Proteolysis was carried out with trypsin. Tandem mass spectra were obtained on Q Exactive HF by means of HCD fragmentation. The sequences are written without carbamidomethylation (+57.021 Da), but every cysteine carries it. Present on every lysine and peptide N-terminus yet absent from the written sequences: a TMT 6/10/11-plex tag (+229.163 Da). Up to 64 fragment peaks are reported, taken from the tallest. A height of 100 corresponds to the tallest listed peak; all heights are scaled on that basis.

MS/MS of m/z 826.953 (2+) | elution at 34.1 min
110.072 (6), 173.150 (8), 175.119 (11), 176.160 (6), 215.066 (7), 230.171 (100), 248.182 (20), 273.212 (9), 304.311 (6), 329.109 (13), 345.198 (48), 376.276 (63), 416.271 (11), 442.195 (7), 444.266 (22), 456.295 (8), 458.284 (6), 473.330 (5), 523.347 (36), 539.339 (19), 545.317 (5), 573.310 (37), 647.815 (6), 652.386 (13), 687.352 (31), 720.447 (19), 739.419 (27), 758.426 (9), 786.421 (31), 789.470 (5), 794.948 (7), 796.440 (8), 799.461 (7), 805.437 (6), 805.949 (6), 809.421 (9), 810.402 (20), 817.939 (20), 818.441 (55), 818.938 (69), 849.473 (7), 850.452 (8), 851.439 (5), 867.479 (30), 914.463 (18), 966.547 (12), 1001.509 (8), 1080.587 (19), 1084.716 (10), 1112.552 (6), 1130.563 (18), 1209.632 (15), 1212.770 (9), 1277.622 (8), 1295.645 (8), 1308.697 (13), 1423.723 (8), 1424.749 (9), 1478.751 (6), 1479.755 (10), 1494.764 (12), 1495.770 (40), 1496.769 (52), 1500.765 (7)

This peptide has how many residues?
Its length is 10 residues.

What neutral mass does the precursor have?
The calculation (m/z − 1.00728) × 2 returns 1651.891 Da.

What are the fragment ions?
cleaved tag 230.171, b1 345.198, y1 376.276, a2 416.271, b2 444.266, y2 523.347, a3 545.317, b3 573.310, y3 652.386, b4 687.352, y4 739.419, a5 758.426, b5 786.421, precursor-18^2 817.939, precursor-17^2 818.441, precursor-17^2 iso1 818.938, y5-18 849.473, y5-17 850.452, y5 867.479, y6 966.547, b7 1001.509, y7 1080.587, b8-18 1112.552, b8 1130.563, y8 1209.632, b9 1277.622, y9 1308.697

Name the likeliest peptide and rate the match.
DVENVQSEFK, high

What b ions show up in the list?
b1, b2, b3, b4, b5, b7, b8 and b9.